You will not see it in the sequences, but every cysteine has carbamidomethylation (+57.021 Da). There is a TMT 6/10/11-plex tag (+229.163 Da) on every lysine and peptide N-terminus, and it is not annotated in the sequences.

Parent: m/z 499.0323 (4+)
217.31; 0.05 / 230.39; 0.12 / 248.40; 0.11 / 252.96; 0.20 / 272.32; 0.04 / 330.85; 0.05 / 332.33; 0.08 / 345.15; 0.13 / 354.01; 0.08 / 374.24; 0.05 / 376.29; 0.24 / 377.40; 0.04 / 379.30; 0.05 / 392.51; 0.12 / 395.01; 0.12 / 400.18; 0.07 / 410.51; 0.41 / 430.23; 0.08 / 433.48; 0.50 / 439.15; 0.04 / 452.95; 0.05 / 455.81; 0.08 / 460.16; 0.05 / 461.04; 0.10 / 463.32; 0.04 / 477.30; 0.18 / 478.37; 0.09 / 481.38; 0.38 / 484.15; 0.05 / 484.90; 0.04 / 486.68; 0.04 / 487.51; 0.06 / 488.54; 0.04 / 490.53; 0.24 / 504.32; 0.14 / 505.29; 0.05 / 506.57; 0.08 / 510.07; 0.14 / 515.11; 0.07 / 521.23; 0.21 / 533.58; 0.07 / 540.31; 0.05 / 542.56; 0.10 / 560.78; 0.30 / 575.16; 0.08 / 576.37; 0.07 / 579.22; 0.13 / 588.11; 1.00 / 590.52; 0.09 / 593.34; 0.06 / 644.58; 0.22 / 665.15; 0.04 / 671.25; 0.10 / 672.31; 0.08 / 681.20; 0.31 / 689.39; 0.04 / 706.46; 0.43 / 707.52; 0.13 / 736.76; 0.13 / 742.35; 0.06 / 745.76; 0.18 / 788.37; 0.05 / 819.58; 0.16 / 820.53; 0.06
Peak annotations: 376.29 [y1 +K], 433.48 [y2 +G], 504.32 [y3 +A], 455.81 [y6++ +NYE], 506.57 [y7++ +T], 588.11 [y8++ +Y], 644.58 [y9++ +I], 593.34 [b3 +YIS], 706.46 [b4 +L], 819.58 [b5 +I], 410.51 [b5++], 542.56 [b7++ +YT], 681.20 [b9++ +NY], 745.76 [b10++ +E], 590.52 [b8-H2O++], 377.40 [y1 M+1], 505.29 [y3 M+1], 707.52 [b4 M+1], 820.53 [b5 M+1]
Sequence: YISLIYTNYEAGK (confidence 99%)
Modifications: only the fixed ones | Theoretical neutral mass: 1992.0974 Da | Backbone bonds with an ion: 9 of 12 | Source protein: Glutathione S-transferase P (GSTP1, P09211) | Position in protein: 104-116 | Organism: Homo sapiens | Neutral mass: 1992.100 Da | Residues the ladder does not order: Y1-S3, N8-Y9

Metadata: This sample is of Homo sapiens origin. Experimental condition: material: cells; health: high grade serous ovarian cancer; extract: acetyl-lysine peptide enrichment (acetylome); multiplexed conditions: cell line pairs (platinum-sensitive and resistant), carboplatin 8 h, 24 h or vehicle, plus bridge channel. Protease: trypsin. The fragmentation method was CID, and the measurements were made on Orbitrap Fusion. MS2 resolution: low (0.5 m/z tolerance).